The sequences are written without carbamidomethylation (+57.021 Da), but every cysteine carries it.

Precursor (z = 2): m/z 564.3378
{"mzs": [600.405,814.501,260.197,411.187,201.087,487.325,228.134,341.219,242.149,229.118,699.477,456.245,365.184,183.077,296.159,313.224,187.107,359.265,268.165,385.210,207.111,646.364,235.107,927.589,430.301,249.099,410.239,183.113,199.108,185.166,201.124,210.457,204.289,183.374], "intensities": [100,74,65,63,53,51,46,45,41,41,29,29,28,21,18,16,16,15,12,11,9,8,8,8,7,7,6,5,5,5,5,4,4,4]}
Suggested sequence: EALDVLGAVLK
P(correct): 99%
Modifications: none | Formula: C51H90N12O16 | Monoisotopic mass: 1126.6598 Da | Mass error: +1.1 ppm | Share of listed intensity explained: 81% | From protein: Small ribosomal subunit protein mS27 (MRPS27, Q92552) | Position in protein: 278-288 | Observed mass: 1126.661 Da
Peak labels: 183.08 (b2-18); 201.09 (b2); 201.12 (LD-28 internal); 228.13 (GAV internal); 229.12 (LD internal); 242.15 (LGA internal); 260.20 (y2); 296.16 (b3-18); 341.22 (VLGA internal); 359.27 (y3); 385.21 (DVLG internal); 411.19 (b4-18); 430.30 (y4); 487.33 (y5); 600.41 (y6); 699.48 (y7); 814.50 (y8); 927.59 (y9)

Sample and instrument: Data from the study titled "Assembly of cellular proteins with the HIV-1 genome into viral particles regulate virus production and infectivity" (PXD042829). Sample species: Homo sapiens. Conditions of this sample: strain: SupT1; material: whole-cell lysate; dataset: whole-cell proteome. Protein cleavage by trypsin. The instrument used was Q Exactive. The peak lists were processed by MaxQuant, which moves fragments of known charge to their 1+ m/z.